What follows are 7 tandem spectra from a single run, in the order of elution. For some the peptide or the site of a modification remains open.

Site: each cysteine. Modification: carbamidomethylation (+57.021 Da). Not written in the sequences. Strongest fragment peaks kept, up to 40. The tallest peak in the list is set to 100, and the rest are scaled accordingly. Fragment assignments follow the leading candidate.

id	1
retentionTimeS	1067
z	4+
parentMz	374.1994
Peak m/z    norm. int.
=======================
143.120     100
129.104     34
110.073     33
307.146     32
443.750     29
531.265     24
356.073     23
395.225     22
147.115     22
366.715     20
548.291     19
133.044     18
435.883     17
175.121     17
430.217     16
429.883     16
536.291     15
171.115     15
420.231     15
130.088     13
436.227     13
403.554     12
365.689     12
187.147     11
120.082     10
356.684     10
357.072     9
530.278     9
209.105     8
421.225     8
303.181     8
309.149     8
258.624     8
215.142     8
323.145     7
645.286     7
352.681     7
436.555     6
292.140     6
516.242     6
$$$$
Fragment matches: 147.115 [y1]; 307.146 [y2]; 420.231 [y3]; 548.291 [y4]; 171.115 [b2]; 129.104 [y1-H2O]; 130.088 [y1-NH3]; 530.278 [y4-H2O]; 531.265 [y4-NH3]; 143.120 [a2]; 187.147 [internal-TI-CO]; 209.105 [internal-HA]; 215.142 [internal-TI]; 110.073 [Imm-H]; 133.044 [Imm-C(cam)]
Sequence: GLESHAHTIQICK 0.90

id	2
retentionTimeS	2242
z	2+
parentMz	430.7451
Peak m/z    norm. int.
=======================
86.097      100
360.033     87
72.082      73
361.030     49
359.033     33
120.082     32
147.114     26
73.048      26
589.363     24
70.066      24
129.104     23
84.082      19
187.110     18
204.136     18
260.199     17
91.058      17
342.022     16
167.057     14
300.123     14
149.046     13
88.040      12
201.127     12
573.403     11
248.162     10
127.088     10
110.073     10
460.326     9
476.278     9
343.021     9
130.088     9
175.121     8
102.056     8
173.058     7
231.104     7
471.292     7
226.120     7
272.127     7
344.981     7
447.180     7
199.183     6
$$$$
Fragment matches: 147.114 [y1]; 248.162 [y2]; 476.278 [y4]; 589.363 [y5]; 173.058 [b2]; 272.127 [b3]; 129.104 [y1-H2O]; 130.088 [y1-NH3]; 88.040 [a1]; 72.082 [Imm-V]; 84.082 [Imm-K-NH3]; 86.097 [Imm-L/I]
Sequence: DGVLDLTK 0.80

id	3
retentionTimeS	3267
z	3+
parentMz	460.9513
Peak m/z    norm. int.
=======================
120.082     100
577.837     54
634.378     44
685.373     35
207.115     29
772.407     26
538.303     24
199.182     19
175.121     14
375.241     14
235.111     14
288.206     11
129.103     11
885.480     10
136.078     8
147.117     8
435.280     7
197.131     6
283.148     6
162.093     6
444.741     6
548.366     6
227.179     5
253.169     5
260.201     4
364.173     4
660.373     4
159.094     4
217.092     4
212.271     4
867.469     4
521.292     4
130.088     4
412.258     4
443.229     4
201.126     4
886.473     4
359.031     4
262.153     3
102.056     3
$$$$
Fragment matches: 175.121 [y1]; 288.206 [y2]; 885.480 [y7]; 521.292 [y8 2+]; 577.837 [y9 2+]; 634.378 [y10 2+]; 227.179 [b2]; 867.469 [y7-H2O]; 199.182 [a2]; 102.056 [Imm-E]
Sequence: ILLRPELEELR 0.99

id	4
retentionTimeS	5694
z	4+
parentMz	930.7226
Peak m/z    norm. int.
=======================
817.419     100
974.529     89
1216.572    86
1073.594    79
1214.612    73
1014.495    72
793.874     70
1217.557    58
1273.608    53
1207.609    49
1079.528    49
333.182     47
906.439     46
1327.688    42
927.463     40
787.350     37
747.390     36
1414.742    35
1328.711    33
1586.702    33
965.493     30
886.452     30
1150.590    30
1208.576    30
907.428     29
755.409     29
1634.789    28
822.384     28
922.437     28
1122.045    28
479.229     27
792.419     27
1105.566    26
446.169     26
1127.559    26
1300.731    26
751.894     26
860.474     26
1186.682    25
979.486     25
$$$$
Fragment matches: none made
Sequence: none found

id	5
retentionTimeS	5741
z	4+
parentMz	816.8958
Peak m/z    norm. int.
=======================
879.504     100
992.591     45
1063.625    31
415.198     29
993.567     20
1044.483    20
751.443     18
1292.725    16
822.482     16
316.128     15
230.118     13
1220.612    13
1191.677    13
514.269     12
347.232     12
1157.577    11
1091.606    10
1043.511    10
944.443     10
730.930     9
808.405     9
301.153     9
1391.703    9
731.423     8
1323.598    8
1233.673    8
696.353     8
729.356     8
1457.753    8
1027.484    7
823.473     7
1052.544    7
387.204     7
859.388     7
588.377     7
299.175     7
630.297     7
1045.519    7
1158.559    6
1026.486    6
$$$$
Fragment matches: none made
Sequence: none found

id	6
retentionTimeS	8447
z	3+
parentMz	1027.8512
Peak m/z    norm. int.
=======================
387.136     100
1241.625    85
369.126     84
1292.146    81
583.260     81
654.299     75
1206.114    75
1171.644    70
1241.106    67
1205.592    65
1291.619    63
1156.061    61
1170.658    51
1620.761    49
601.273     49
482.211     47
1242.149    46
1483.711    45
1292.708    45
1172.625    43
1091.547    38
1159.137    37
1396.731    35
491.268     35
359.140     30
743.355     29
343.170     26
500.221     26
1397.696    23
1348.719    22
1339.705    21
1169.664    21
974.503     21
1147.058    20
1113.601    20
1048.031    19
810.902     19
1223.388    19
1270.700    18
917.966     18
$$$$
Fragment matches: 491.268 [y4]; 743.355 [y6]; 1483.711 [y14]; 1620.761 [y15]; 810.902 [y15 2+]; 917.966 [y17 2+]; 974.503 [y18 2+]; 1048.031 [y19 2+]; 1091.547 [y20 2+]; 1156.061 [y21 2+]; 1205.592 [y22 2+]; 1241.106 [y23 2+]; 387.136 [b4]; 500.221 [b5]; 601.273 [b6]; 1147.058 [y21-H2O 2+]; 369.126 [b4-H2O]; 482.211 [b5-H2O]; 583.260 [b6-H2O]; 654.299 [b7-H2O]; 359.140 [a4]
Sequence: MN[Ammonia-loss]GTLTAVESFLTIHSGPEGLSIHDGTWK 0.40

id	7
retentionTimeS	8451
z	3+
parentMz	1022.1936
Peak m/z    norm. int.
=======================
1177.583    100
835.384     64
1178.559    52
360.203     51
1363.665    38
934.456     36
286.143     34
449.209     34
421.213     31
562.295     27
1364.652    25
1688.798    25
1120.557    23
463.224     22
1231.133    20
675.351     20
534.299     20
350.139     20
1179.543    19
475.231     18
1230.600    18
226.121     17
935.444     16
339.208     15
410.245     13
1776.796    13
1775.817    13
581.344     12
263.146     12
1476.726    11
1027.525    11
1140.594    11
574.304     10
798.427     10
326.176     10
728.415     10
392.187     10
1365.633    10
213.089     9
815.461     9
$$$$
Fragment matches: none made
Sequence: not identified

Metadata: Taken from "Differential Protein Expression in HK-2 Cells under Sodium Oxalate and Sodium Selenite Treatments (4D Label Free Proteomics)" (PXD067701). This one is from Homo sapiens. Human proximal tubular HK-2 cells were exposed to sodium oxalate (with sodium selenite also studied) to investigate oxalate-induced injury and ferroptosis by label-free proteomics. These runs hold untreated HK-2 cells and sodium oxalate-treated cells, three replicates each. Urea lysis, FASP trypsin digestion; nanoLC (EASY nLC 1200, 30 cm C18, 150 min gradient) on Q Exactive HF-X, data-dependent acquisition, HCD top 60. The sample: strain: HK-2; material: cells. The proteins had been digested by trypsin. The peptide ions were fragmented by HCD.